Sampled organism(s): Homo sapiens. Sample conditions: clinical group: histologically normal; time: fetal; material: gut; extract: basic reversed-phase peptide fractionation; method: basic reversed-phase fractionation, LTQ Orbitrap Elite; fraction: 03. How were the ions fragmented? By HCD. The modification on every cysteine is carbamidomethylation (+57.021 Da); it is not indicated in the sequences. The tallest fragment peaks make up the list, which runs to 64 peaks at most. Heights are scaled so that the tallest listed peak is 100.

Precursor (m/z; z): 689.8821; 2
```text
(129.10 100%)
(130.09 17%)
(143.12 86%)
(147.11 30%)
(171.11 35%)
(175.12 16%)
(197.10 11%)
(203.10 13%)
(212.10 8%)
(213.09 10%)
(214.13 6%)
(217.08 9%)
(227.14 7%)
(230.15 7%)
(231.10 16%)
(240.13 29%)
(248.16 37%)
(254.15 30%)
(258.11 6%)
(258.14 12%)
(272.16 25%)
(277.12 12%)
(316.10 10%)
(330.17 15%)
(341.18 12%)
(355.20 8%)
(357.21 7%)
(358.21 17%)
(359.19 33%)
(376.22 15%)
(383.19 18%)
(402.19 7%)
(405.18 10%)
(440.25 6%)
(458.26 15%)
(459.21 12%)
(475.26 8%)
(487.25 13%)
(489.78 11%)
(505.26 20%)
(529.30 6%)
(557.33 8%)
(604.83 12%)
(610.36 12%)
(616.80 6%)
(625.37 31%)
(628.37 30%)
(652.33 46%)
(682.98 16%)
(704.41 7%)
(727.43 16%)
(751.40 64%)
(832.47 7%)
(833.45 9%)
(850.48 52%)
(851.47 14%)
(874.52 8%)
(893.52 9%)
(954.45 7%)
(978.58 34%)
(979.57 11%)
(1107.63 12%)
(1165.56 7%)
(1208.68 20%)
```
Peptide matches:
  GITEKVVFEQTK | 99%
Formula: C62H103N15O20 | Monoisotopic mass: 1377.7504 Da
Ions assigned: 129.10 is y1-H2O, 130.09 is y1-NH3, 143.12 is a2, 147.11 is y1, 171.11 is b2, 203.10 is internal TE-CO, 213.09 is internal TE-H2O, 230.15 is y2-H2O, 231.10 is internal TE, 240.13 is internal EK-H2O, 248.16 is y2, 254.15 is b3-H2O, 258.11 is internal EQ, 258.14 is internal EK, 272.16 is b3, 277.12 is internal FE, 357.21 is internal EKV, 358.21 is y3-H2O, 359.19 is y3-NH3, 376.22 is y3, 383.19 is b4-H2O, 405.18 is internal FEQ, 458.26 is internal TEKV, 475.26 is internal VVFE, 487.25 is y4-H2O, 489.78 is y8 2+, 505.26 is y4, 529.30 is b5, 604.83 is y10 2+, 610.36 is b6-H2O, 628.37 is b6, 652.33 is y5, 727.43 is b7, 751.40 is y6, 833.45 is y7-NH3